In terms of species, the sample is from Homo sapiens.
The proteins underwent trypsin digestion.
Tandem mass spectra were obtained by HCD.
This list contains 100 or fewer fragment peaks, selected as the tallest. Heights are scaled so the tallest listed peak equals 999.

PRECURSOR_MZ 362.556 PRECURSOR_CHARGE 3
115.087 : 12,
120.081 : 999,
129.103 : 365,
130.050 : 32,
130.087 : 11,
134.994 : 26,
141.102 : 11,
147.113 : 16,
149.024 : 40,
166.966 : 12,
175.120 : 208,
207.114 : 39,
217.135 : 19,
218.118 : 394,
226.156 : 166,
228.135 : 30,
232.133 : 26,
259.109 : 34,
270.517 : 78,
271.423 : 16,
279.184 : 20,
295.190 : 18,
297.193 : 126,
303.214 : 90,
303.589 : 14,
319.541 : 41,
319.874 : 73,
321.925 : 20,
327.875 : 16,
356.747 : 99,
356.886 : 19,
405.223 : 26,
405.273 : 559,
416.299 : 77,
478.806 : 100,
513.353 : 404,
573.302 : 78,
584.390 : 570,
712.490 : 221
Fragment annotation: [(120.081, "F immonium"), (130.050, "b1+"), (175.120, "y1+"), (226.156, "internal PK"), (259.109, "b2-H2O+"), (270.517, "y7+++"), (297.193, "internal PKA"), (303.214, "y2+"), (319.541, "y8+++"), (356.747, "y6++"), (405.273, "y7++"), (416.299, "y3+"), (478.806, "y8++"), (513.353, "y4+"), (573.302, "b5+"), (584.390, "y5+"), (712.490, "y6+")]
What it could be:
#1 [+42.0106]-SFPKAPLKR (99%)
PTMs: acetylation on the N-terminus
Theoretical neutral mass: 1084.6393 Da
Explained intensity: 76%
Cleavages seen: 8 of 8
Source protein: Hyaluronan mediated motility receptor (HMMR, O75330)
Position in protein: 2-10
Taxon: Homo sapiens
Neutral mass: 1084.646 Da
Residues whose order the peaks leave open: none